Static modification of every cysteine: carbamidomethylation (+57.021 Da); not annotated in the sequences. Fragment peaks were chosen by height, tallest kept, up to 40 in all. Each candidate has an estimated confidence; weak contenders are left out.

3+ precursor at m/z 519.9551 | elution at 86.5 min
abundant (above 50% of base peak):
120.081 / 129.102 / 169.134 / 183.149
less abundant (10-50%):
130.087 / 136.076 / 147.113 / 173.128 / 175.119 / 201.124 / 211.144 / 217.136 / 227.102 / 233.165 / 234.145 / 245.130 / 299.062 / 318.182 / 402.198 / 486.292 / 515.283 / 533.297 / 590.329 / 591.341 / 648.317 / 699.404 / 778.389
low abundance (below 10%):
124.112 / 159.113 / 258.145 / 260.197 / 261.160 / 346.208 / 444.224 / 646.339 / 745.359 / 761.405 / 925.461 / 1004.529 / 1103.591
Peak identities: y1-H2O (129.102), y1-NH3 (130.087), y1 (147.113), a2 (217.136), y2 (234.145), b2 (245.130), y5-H2O++ (258.145), y5-H2O (515.283), y5 (533.297), y6 (648.317), y7 (761.405), y9 (1004.529), y10 (1103.591)
Proposed peptides:
- IMPIVDKIDALDSK 99%
Modifications: none
Theoretical neutral mass: 1556.8484 Da
Share of listed intensity explained: 31%
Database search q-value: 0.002
Precursor neutral mass: 1556.843 Da
Residues whose order the peaks leave open: I1-M2, P3-I4, D6-K7, A10-D12
Probably mixed in: LFGMPFAQK, charge 2, m/z 519.78; its peaks: b2 (261.160), b3 (318.182), y3 (346.208), y5 (590.329), y7 (778.389), y8 (925.461)

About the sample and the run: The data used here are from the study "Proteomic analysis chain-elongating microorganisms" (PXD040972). Protein digestion was performed with trypsin. Instrument and fragmentation method: Q Exactive, HCD.